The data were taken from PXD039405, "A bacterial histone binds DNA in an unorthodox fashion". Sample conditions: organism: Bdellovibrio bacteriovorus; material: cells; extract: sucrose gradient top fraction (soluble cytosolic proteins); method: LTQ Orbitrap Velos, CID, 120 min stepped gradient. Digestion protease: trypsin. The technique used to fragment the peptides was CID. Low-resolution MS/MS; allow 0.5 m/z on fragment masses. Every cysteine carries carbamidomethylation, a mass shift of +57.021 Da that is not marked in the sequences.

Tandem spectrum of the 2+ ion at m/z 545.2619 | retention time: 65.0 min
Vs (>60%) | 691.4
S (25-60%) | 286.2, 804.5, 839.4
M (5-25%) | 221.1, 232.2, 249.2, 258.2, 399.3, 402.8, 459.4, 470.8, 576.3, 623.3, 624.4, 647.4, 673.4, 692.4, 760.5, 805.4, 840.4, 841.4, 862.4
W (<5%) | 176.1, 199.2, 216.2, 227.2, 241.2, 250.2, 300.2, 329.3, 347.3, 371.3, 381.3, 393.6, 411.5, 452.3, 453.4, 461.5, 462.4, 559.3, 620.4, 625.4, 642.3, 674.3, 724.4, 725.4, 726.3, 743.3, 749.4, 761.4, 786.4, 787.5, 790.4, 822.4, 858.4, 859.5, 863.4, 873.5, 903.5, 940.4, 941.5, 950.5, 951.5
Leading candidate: DGLIDQTDGR
Certainty: 0.99
Intensity explained: 56%
Bonds covered: 5 of 9
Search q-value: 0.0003
Source protein: Transcriptional regulator (B9G79_06345, A0A1Z3N6W0)
Protein positions: 207-216
Observed mass: 1088.509 Da
Explained peaks:
mz,ion
232.2,y2
347.3,y3
576.3,y5
691.4,y6
804.5,y7
286.2,b3
399.3,b4
858.4,b8
329.3,y3-H2O
559.3,y5-NH3
673.4,y6-H2O
786.4,y7-H2O
381.3,b4-H2O
725.4,b7-H2O
258.2,a3
371.3,a4
692.4,y6 isotope
805.4,y7 isotope